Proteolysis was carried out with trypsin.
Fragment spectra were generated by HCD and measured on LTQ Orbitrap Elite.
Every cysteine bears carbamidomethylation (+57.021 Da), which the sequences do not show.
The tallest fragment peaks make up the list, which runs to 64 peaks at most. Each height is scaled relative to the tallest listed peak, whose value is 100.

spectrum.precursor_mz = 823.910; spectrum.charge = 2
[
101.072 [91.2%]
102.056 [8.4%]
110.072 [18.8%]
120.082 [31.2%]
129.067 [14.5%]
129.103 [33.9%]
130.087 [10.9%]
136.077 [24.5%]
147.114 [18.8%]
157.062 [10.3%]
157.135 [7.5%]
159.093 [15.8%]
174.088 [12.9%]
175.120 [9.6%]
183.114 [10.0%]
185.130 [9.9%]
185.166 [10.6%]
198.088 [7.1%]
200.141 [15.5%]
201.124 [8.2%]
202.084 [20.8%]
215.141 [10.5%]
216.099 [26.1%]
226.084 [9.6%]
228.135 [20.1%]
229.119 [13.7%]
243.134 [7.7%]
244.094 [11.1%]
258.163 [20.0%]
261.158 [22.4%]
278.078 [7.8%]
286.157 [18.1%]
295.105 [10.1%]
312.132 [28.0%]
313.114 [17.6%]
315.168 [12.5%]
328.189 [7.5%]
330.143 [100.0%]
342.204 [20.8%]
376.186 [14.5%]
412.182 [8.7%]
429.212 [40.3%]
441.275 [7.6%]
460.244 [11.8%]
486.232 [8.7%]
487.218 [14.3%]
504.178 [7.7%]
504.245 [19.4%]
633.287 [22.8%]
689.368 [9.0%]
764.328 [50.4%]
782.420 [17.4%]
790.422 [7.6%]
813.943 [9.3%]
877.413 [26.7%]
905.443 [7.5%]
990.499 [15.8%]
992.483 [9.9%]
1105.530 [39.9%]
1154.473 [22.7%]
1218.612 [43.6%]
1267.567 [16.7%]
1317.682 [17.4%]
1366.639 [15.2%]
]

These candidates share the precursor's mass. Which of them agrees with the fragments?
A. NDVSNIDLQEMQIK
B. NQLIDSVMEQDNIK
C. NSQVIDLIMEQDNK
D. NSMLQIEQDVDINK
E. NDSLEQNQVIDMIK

C (NSQVIDLIMEQDNK).

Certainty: 99%
Fragment ions:
| m/z | ion |
|---|---|
| 330.143 | b3 |
| 101.072 | immonium Q |
| 764.328 | y6 |
| 1218.612 | y10 |
| 429.212 | b4 |
| 1105.530 | y9 |
| 129.103 | y1-H2O |
| 312.132 | b3-H2O |
| 877.413 | y7 |
| 216.099 | SQ internal |
| 633.287 | y5 |
| 261.158 | y2 |
| 202.084 | b2 |
| 342.204 | IDL internal |
| 228.135 | QV internal |
| 504.245 | y4 |
| 147.114 | y1 |
| 313.114 | b3-NH3 |
| 1317.682 | y11 |
| 990.499 | y8 |
| 200.141 | QV-CO internal |
| 376.186 | y3 |
| 487.218 | y4-NH3 |
| 229.119 | ID internal |
| 174.088 | a2 |
| 315.168 | SQV internal |
| 244.094 | QD internal |
| 130.087 | y1-NH3 |
| 412.182 | b4-NH3 |
| 486.232 | y4-H2O |
| 102.056 | immonium E |
| 201.124 | ID-CO internal |
| 504.178 | MEQD internal |
| 441.275 | VIDL internal |
| 328.189 | VID internal |
| 198.088 | SQ-H2O internal |